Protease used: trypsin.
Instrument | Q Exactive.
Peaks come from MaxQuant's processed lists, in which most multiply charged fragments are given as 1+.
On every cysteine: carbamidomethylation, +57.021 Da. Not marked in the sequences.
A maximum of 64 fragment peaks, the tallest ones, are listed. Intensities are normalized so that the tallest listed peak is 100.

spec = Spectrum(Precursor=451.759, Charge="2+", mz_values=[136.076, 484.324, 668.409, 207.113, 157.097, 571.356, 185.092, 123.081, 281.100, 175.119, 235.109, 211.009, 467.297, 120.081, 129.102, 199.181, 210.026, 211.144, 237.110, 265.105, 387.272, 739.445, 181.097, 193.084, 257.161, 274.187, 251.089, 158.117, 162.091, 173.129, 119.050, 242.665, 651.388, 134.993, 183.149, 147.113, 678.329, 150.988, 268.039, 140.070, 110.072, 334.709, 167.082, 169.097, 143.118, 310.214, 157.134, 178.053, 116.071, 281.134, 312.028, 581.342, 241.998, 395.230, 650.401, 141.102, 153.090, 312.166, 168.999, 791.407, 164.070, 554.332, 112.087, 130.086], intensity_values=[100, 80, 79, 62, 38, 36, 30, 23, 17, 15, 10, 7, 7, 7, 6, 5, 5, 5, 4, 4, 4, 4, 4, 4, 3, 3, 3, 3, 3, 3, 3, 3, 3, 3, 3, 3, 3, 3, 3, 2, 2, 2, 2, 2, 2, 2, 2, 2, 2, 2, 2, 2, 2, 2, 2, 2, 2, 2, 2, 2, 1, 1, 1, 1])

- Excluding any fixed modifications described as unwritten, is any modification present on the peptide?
  Modifications to report: none.

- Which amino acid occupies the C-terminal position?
  It is arginine (R).

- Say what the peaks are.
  [(175.119, "y1"), (274.187, "y2"), (387.272, "y3"), (484.324, "y4"), (242.665, "y4(2+)"), (571.356, "y5"), (668.409, "y6"), (334.709, "y6(2+)"), (739.445, "y7"), (235.109, "b2"), (257.161, "y2-NH3"), (467.297, "y4-NH3"), (554.332, "y5-NH3"), (650.401, "y6-H2O"), (651.388, "y6-NH3"), (207.113, "a2"), (141.102, "int(AP-CO)"), (157.097, "int(PS-CO)"), (167.082, "int(PS-H2O)"), (169.097, "int(AP)"), (183.149, "int(PL-CO)"), (185.092, "int(PS)"), (211.144, "int(PL)"), (310.214, "int(PLV)"), (395.230, "int(PSPL)"), (112.087, "R-NH3 immonium"), (136.076, "Y immonium")]

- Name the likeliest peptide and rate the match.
  1. YAPSPLVR (99%)

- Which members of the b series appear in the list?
  b2.

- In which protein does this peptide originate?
  Glutamine--fructose-6-phosphate aminotransferase [isomerizing] (glmS, Q31QV3), residues 358 to 365.

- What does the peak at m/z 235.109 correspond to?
  Identity of m/z 235.109: b2 - the first 2 residues (YA), charge 1+.

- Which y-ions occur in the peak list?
  y1, y2, y3, y4, y5, y6 and y7.